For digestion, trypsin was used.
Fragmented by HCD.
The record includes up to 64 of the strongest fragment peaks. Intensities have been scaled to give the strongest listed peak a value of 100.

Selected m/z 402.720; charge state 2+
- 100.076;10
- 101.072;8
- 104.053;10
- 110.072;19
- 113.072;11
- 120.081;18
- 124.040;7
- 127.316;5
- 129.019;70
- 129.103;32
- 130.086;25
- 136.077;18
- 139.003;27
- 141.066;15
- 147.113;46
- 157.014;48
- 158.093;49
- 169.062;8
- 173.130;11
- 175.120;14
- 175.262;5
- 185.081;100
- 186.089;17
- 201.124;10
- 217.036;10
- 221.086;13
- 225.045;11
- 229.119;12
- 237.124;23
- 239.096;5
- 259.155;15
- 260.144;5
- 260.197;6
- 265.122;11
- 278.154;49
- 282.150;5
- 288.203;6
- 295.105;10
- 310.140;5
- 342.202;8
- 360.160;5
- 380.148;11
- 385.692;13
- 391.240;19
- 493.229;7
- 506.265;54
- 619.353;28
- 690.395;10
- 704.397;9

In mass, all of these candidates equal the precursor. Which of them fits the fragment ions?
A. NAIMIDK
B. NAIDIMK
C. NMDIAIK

B, namely NAIDIMK. The b and y ions that match come to 5 for A, 7 for B and 3 for C.

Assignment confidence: confident, 99%
Explained peaks:
147.113	y1
278.154	y2
391.240	y3
506.265	y4
619.353	y5
690.395	y6
186.089	b2
129.103	y1-H2O
130.086	y1-NH3
260.144	y2-H2O
169.062	b2-NH3
282.150	b3-NH3
158.093	a2
342.202	int IDI
360.160	int DIM
104.053	immonium M